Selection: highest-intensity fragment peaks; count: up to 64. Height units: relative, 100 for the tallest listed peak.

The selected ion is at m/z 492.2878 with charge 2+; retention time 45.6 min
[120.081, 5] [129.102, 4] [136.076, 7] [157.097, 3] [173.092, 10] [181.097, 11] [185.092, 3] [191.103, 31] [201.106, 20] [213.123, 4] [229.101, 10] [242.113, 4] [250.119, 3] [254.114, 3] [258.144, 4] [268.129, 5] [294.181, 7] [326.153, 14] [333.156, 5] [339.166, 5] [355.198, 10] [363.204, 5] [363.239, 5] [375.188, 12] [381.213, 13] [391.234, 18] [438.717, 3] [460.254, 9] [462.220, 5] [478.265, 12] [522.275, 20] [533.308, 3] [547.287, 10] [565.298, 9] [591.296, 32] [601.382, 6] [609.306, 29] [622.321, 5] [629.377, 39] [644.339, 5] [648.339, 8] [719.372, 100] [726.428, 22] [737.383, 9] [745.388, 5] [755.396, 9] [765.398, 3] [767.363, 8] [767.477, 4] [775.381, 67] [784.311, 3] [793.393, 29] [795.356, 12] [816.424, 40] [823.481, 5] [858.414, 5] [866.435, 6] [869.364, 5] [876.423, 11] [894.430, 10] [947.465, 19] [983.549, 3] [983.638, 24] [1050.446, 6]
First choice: YVRPLPPAA (0.90)
Modified residues: none; Error: +1.1 ppm; Share of listed intensity explained: 11%; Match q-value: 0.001; Protein match: Heat shock protein beta-1 (HSPB1, P04792); Protein positions: 54-62; Precursor neutral mass: 982.561 Da; Residues the ladder does not order: Y1-L5
Peak assignments:
[120.081, 5](none) [129.102, 4](none) [136.076, 7](immonium Y) [157.097, 3](none) [173.092, 10](none) [181.097, 11](none) [185.092, 3](none) [191.103, 31](none) [201.106, 20](none) [213.123, 4](none) [229.101, 10](none) [242.113, 4](none) [250.119, 3](none) [254.114, 3](none) [258.144, 4](y3) [268.129, 5](none) [294.181, 7](none) [326.153, 14](none) [333.156, 5](none) [339.166, 5](none) [355.198, 10](y4) [363.204, 5](none) [363.239, 5](none) [375.188, 12](none) [381.213, 13](none) [391.234, 18](none) [438.717, 3](none) [460.254, 9](none) [462.220, 5](none) [478.265, 12](none) [522.275, 20](none) [533.308, 3](none) [547.287, 10](none) [565.298, 9](none) [591.296, 32](none) [601.382, 6](a5) [609.306, 29](none) [622.321, 5](none) [629.377, 39](b5) [644.339, 5](none) [648.339, 8](none) [719.372, 100](none) [726.428, 22](b6) [737.383, 9](none) [745.388, 5](none) [755.396, 9](none) [765.398, 3](none) [767.363, 8](none) [767.477, 4](none) [775.381, 67](none) [784.311, 3](none) [793.393, 29](none) [795.356, 12](none) [816.424, 40](none) [823.481, 5](b7) [858.414, 5](none) [866.435, 6](none) [869.364, 5](none) [876.423, 11](none) [894.430, 10](none) [947.465, 19](none) [983.549, 3](none) [983.638, 24](none) [1050.446, 6](none)
Apparently also in the isolation window: MPPPVSPSTA/2 at m/z 492.25, with y2 191.103; b2 229.101; b3 326.153; y4 375.188; y5 462.220; b5 522.275; b6 609.306; y8 755.396; b8 793.393

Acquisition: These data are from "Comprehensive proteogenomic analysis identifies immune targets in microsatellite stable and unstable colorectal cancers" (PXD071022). The sample derives from Homo sapiens. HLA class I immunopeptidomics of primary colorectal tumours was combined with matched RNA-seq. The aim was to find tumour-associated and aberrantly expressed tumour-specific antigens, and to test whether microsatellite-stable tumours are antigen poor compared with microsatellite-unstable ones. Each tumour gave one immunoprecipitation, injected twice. Sample details: material: primary tumor tissue (colon); clinical group: colorectal adenocarcinoma; extract: HLA class I peptides (W6/32 immunoprecipitation). Digestion: none; peptides measured without protease treatment. The mass spectrometer used for acquisition was Orbitrap Ascend.